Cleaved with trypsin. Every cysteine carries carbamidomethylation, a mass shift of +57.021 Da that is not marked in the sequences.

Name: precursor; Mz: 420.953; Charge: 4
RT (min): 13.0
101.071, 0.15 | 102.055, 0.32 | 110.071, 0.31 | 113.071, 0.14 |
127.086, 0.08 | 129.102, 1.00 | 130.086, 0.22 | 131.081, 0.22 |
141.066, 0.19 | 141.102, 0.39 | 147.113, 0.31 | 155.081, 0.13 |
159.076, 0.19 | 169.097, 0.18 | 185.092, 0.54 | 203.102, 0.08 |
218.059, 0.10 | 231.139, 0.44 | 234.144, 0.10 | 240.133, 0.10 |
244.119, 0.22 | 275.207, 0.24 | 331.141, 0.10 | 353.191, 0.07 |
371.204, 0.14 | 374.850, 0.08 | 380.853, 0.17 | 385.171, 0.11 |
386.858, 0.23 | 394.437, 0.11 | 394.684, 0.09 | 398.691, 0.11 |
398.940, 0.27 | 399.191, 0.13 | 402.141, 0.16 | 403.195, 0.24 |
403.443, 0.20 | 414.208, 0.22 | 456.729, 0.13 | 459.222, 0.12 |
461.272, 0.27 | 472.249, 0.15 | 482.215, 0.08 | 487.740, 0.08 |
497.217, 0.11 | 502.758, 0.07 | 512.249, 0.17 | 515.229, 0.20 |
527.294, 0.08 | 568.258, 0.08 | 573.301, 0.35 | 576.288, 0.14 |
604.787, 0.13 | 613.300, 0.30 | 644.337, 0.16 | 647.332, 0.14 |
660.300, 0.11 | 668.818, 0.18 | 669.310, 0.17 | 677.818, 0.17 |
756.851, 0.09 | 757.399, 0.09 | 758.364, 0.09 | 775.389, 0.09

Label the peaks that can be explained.
immonium Q = 101.071; immonium E = 102.055; immonium H = 110.071; y1-H2O = 129.102; y1-NH3 = 130.086; a2 = 141.102; y1 = 147.113; b2 = 169.097; y4++ = 231.139; y2 = 275.207; internal PGTE = 385.171; y15++++ = 403.195; y15++++ M+1 = 403.443; y8++ = 456.729; y4 = 461.272; y9-NH3++ = 512.249; y11-NH3++ = 604.787; y11++ = 613.300; y6 = 647.332; y12-H2O++ = 668.818; y12-NH3++ = 669.310; y12++ = 677.818; y14++ = 756.851; y7-NH3 = 758.364; y7 = 775.389

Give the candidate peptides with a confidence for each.
APGTEGQQHQAN[Deamidated]GEKK (confident)